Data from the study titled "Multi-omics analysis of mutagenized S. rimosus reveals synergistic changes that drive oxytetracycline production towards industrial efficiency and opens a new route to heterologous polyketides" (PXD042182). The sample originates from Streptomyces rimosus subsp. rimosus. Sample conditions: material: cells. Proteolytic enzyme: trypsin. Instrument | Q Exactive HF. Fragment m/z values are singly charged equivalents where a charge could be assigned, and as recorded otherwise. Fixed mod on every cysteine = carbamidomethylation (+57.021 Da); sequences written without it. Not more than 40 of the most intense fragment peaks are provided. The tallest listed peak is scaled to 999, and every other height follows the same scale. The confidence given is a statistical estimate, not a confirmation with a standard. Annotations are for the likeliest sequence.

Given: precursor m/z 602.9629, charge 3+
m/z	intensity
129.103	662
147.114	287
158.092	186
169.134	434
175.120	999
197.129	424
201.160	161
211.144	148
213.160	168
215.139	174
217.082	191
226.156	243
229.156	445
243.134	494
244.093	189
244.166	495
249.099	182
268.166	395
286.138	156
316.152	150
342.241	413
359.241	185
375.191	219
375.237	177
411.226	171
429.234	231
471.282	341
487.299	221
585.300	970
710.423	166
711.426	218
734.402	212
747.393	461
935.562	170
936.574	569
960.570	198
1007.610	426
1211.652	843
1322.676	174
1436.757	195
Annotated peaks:
- 175.12: y1
- 1211.65: y11
- 1436.76: y13
- 747.39: y14++
- 158.09: y1-NH3
- 1322.68: y12-NH3
Hits: {"(+26)-DGDGPQPADRPGTITQR": "25%"}
Precursor neutral mass: 1805.867 Da